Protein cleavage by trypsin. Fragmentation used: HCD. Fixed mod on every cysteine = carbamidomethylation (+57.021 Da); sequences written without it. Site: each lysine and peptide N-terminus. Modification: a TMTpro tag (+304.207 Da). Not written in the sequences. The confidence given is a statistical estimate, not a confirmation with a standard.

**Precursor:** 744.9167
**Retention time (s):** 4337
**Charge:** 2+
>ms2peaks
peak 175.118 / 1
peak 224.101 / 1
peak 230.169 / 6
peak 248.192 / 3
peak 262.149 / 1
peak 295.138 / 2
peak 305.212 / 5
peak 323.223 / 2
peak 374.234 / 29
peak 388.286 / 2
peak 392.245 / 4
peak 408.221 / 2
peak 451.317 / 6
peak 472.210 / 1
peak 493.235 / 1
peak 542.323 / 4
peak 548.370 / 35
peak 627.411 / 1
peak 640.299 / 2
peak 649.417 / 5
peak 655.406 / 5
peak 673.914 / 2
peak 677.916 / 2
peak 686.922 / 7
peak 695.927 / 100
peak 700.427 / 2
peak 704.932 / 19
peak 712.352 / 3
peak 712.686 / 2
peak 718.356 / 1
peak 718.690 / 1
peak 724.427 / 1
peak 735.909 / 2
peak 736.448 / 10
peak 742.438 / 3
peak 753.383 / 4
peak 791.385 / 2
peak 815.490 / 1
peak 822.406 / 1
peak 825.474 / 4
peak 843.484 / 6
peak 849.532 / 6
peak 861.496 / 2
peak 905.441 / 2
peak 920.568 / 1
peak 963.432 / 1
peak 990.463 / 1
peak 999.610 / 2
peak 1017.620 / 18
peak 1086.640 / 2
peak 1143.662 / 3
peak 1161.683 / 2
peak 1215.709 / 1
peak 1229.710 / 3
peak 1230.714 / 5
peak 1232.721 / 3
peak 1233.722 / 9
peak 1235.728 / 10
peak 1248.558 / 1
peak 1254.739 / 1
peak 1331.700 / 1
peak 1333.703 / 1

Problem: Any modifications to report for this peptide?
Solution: Yes, it carries phosphorylation on S1.

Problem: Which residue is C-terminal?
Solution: K = lysine.

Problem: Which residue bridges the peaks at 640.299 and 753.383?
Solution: The observed gap, 113.084, agrees with the residue mass of leucine or isoleucine (L/I), 113.084.

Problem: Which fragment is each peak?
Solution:
305.212 cleaved tag
451.317 y1
472.210 b1
542.323 b3-H3PO4
548.370 y2
640.299 b3
649.417 y3
655.406 b4-H3PO4
695.927 precursor-H3PO4^2
735.909 precursor-H2O^2
736.448 y4
742.438 b5-H3PO4
753.383 b4
822.406 b5-H2O
843.484 b6-H3PO4
849.532 y5
920.568 y6
999.610 y7-H2O
1017.620 y7

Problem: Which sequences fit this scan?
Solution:
1. S(+79.97)PALSTPK | almost certain, 99%

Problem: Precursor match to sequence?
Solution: Theoretical m/z 744.9196; mass error -3.9 ppm.

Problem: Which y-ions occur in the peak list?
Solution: y1, y2, y3, y4, y5, y6 and y7.